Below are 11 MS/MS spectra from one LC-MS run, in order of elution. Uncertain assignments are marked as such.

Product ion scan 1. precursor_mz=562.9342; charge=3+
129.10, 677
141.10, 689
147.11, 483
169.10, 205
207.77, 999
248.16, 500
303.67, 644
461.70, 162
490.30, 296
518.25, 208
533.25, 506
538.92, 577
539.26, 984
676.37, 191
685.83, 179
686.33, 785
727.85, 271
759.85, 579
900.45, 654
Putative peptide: APM(ox)SGNNVSHAN(deam)NKTK [highly likely]
Intensity explained: 66%
Peak annotations: [(129.10, "y(1)-H2O"), (141.10, "a(2)"), (147.11, "y(1)"), (169.10, "b(2)"), (248.16, "y(2)"), (490.30, "y(4)"), (539.26, "y(15)^3"), (676.37, "y(6)"), (686.33, "y(13)^2"), (727.85, "y(14)-CH4SO^2"), (759.85, "y(14)^2"), (900.45, "y(8)")]

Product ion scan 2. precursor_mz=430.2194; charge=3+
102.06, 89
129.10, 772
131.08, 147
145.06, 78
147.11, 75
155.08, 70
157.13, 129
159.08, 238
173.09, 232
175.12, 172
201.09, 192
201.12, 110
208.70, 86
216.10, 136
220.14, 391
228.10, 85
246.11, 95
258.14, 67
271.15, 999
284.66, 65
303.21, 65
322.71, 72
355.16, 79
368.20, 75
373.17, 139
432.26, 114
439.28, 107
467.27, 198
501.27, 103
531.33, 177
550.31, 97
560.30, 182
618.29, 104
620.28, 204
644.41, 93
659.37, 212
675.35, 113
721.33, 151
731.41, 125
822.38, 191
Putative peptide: RNPVTTGC(pam)NQK [more likely than not]
Peak annotations: [(129.10, "y(1)-H2O"), (147.11, "y(1)"), (258.14, "y(2)-NH3"), (271.15, "b(2)"), (284.66, "b(5)^2"), (368.20, "b(3)"), (439.28, "a(4)"), (467.27, "b(4)"), (550.31, "b(5)-H2O"), (620.28, "y(5)"), (721.33, "y(6)"), (822.38, "y(7)")]

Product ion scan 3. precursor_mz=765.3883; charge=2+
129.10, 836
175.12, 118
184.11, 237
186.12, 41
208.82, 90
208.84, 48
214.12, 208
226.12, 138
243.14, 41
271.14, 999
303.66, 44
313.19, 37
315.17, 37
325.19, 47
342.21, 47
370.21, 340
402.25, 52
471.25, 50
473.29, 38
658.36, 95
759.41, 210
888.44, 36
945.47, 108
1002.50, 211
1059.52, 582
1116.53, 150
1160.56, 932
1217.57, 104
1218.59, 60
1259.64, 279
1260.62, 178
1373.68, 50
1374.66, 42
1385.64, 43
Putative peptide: (cam)-VNVTGGGETGQAGAVR [highly likely]
Intensity explained: 81%
Peak annotations: [(129.10, "a(1)"), (175.12, "y(1)"), (186.12, "internal-NV-CO"), (214.12, "internal-NV"), (243.14, "a(2)"), (271.14, "b(2)"), (315.17, "internal-NVT"), (342.21, "a(3)"), (370.21, "b(3)"), (402.25, "y(4)"), (471.25, "b(4)"), (473.29, "y(5)"), (658.36, "y(7)"), (759.41, "y(8)"), (888.44, "y(9)"), (945.47, "y(10)"), (1002.50, "y(11)"), (1059.52, "y(12)"), (1160.56, "y(13)"), (1259.64, "y(14)"), (1373.68, "y(15)")]

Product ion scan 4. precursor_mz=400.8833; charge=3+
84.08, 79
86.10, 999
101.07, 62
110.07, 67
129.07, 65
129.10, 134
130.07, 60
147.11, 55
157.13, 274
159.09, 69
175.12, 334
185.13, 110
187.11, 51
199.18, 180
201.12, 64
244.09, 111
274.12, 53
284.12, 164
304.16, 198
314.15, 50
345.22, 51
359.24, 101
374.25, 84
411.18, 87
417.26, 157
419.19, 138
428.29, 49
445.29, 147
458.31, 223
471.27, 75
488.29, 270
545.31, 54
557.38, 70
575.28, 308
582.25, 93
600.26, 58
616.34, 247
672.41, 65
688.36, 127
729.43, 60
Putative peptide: QSTPADIAAK(carb)R [about even]
Peak annotations: [(86.10, "imm L/I"), (101.07, "a(1)"), (175.12, "y(1)"), (284.12, "internal-PAD"), (417.26, "y(3)"), (471.27, "y(4)-NH3"), (488.29, "y(4)"), (582.25, "b(6)-H2O"), (600.26, "b(6)")]

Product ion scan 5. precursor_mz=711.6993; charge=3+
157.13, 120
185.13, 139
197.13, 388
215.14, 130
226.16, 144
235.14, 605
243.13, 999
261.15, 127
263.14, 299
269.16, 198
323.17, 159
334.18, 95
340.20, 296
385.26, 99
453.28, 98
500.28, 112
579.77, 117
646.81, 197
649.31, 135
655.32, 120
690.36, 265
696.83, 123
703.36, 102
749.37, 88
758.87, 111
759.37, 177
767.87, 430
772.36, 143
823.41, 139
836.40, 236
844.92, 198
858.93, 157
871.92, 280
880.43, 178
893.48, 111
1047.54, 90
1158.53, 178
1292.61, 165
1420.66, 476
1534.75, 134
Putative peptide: VYAEATHPHSAQQPK(carb)ALEI [highly likely]
Intensity explained: 62%
Peak annotations: [(157.13, "internal-AL-CO"), (185.13, "internal-AL"), (235.14, "a(2)"), (243.13, "y(2)-H2O"), (261.15, "y(2)"), (263.14, "b(2)"), (269.16, "internal-PK(carb)"), (334.18, "b(3)"), (340.20, "internal-PK(carb)A"), (453.28, "internal-PK(carb)AL"), (646.81, "b(12)^2"), (649.31, "internal-PHSAQQ"), (759.37, "b(14)^2"), (772.36, "b(7)"), (836.40, "b(15)-NH3^2"), (844.92, "b(15)^2"), (871.92, "b(16)-NH3^2"), (880.43, "b(16)^2"), (1292.61, "b(12)"), (1420.66, "b(13)")]

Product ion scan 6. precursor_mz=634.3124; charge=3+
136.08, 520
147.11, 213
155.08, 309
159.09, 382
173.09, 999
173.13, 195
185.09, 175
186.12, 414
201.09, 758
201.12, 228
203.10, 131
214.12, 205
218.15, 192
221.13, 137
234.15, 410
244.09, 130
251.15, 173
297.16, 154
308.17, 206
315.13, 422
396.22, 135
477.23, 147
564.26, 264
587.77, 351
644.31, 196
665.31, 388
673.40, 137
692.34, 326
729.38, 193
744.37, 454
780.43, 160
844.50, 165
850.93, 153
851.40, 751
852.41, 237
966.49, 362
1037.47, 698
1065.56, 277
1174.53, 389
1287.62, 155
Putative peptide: AENVTVLHWWTSGGESK [almost certain]
Intensity explained: 69%; Specificity: one end was not made by the enzyme
Peak annotations: [(147.11, "y(1)"), (159.09, "imm W"), (173.09, "a(2)"), (173.13, "internal-VT-CO"), (186.12, "internal-NV-CO"), (201.09, "b(2)"), (201.12, "internal-VT"), (214.12, "internal-NV"), (234.15, "y(2)"), (244.09, "internal-EN"), (251.15, "internal-LH"), (315.13, "b(3)"), (477.23, "y(5)"), (564.26, "y(6)"), (587.77, "y(10)^2"), (644.31, "y(11)^2"), (665.31, "y(7)"), (744.37, "y(13)^2"), (850.93, "y(15)^2"), (851.40, "y(8)"), (1037.47, "y(9)"), (1174.53, "y(10)"), (1287.62, "y(11)")]

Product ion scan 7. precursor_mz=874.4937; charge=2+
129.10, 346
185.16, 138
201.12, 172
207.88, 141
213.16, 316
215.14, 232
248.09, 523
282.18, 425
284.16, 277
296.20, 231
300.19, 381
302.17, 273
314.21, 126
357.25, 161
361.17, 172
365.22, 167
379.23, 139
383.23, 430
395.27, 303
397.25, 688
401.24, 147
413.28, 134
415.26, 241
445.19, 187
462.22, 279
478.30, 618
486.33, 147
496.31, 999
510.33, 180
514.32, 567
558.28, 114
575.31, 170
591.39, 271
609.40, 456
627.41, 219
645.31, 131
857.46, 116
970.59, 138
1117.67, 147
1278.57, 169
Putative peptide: ISDKWFGIDVTKPIK selected as M+1 [more likely than not]
Peak annotations: [(129.10, "y(1)-H2O"), (201.12, "b(2)"), (357.25, "y(3)"), (970.59, "y(9)"), (1117.67, "y(10)")]

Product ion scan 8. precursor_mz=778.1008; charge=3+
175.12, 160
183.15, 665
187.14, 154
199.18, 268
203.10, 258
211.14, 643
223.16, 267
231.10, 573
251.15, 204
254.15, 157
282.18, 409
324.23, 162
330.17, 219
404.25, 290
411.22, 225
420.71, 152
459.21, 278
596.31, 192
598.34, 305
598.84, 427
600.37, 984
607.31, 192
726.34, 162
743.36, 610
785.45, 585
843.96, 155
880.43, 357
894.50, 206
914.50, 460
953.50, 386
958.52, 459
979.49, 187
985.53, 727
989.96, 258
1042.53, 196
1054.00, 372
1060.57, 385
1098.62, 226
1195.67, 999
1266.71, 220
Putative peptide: unknown

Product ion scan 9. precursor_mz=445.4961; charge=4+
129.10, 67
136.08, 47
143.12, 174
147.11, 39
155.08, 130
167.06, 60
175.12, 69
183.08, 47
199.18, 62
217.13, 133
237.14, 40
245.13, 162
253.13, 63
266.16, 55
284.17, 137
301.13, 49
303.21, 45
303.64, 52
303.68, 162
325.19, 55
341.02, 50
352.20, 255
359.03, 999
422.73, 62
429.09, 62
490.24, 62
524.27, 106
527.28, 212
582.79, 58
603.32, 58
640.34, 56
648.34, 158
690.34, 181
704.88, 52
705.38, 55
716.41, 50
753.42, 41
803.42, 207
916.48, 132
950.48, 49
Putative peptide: QAAVILEHYLEQVHK selected as M+1 [almost certain]
Intensity explained: 34%
Peak annotations: [(129.10, "y(1)-H2O"), (136.08, "imm Y"), (147.11, "y(1)"), (183.08, "b(2)-NH3"), (253.13, "b(3)-H2O"), (266.16, "y(2)-H2O"), (284.17, "y(2)"), (352.20, "b(4)-H2O"), (422.73, "b(8)-H2O^2"), (527.28, "y(8)^2"), (582.79, "y(9)-H2O^2"), (640.34, "y(5)"), (648.34, "y(10)^2"), (704.88, "y(11)^2"), (705.38, "y(11)^2+i"), (753.42, "y(6)"), (916.48, "y(7)")]

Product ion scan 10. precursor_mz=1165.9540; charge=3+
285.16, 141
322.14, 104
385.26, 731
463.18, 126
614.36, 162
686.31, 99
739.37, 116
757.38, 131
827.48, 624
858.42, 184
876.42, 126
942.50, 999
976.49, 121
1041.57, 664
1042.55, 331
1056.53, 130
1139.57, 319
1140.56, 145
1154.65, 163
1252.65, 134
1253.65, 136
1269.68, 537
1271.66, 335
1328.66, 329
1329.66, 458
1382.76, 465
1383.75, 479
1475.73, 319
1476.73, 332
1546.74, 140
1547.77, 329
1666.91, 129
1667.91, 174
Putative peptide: VKAEGAQSPADVLM(ox)TVDVGNLLDLVDGGLTQPVR selected as M+2 [about even]
Peak annotations: [(285.16, "internal-GNL"), (827.48, "y(8)"), (942.50, "y(9)"), (1041.57, "y(10)"), (1056.53, "b(21)^2"), (1154.65, "y(11)"), (1252.65, "y(12)-NH3"), (1253.65, "y(12)-NH3+i"), (1269.68, "y(12)"), (1382.76, "y(13)"), (1666.91, "y(16)"), (1667.91, "y(16)+i")]

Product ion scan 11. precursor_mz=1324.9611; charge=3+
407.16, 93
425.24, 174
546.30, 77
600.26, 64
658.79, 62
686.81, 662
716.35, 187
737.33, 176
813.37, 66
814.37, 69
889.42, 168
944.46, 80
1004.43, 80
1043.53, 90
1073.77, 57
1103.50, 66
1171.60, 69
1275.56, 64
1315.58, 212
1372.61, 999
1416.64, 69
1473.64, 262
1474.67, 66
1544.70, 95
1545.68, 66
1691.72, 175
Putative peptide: QYDPIVDLVQGVTADNYFGSVFATPGDVDNND(cam)NSLR [less likely]
Peak annotations: [(407.16, "b(3)"), (425.24, "internal-DPIV"), (600.26, "b(5)-NH3"), (686.81, "y(12)^2"), (716.35, "b(6)"), (737.33, "y(13)^2"), (813.37, "b(7)-H2O"), (814.37, "b(7)-NH3"), (889.42, "y(7)"), (944.46, "b(8)"), (1004.43, "y(8)"), (1043.53, "b(9)"), (1103.50, "y(9)"), (1171.60, "b(10)"), (1275.56, "y(11)"), (1372.61, "y(12)"), (1473.64, "y(13)"), (1544.70, "y(14)")]

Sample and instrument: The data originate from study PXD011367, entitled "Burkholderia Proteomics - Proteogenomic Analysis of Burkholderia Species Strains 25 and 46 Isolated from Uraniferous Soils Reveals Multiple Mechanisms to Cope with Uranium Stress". The origin of the sample is Burkholderia sp. H5.7(2011). Conditions of this sample: strain: SRS-46; genome: SAMN08567954; material: cells; treatment: untreated (no uranium); dose: 0 µM uranium; time: 1 day; medium: 4 M medium with 0.04% yeast extract. Proteins were subjected to digestion with trypsin. For these measurements the instrument was Q Exactive.